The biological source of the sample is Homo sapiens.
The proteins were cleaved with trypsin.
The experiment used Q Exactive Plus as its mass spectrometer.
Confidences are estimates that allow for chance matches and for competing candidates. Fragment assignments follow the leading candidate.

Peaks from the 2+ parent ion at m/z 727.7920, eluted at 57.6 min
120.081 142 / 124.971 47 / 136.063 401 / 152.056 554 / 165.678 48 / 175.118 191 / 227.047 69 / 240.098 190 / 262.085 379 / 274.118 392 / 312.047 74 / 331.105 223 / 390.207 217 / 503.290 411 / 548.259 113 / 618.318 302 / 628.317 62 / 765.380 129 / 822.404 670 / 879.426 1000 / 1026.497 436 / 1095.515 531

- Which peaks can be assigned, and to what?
  175.118 -> y1+ | 390.207 -> y3+ | 503.290 -> y4+ | 618.318 -> y5+ | 765.380 -> y6+ | 822.404 -> y7+ | 879.426 -> y8+ | 1026.497 -> y9+ | 262.085 -> b2+ | 1095.515 -> y10-H3PO4+ | 548.259 -> y10-H3PO4++ | 331.105 -> b3-H3PO4+ | 120.081 -> imm(F)

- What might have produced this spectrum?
  TC[Carbamidomethyl]S[Phospho]FGGFDLTNR 99%

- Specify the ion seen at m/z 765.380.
  Ion: y6+. m/z: 765.380. Corresponds to the last 6 residues (FDLTNR), charge 1+.

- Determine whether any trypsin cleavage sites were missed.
  No missed sites.